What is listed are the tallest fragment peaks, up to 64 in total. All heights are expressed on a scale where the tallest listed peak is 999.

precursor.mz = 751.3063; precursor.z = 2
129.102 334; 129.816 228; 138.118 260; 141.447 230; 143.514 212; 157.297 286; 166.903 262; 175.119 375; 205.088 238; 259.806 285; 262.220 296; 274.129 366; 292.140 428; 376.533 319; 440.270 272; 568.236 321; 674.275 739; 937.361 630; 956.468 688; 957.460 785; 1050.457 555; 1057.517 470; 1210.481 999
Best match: GPHC[Carbamidomethyl]LNGGQC[Carbamidomethyl]MDR (prob. 0.90)
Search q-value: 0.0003 | From protein: Neurogenic locus notch homolog protein 2 (NOTCH2, Q04721) | Protein's organism: Homo sapiens | Precursor neutral mass: 1500.598 Da
What each peak is: y1 (175.119), y8 (937.361), y9 (1050.457), y10 (1210.481), y11(2+) (674.275), b3 (292.140), b3-H2O (274.129)

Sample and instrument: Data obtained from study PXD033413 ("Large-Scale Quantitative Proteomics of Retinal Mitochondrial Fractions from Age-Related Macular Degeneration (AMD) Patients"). Taxon: Homo sapiens. Experimental condition: material: retinal pigment epithelium, organelle-enriched fraction; clinical group: no AMD (Minnesota Grading System stage 1). Digest: trypsin. The experiment used Orbitrap Fusion Lumos as its mass spectrometer.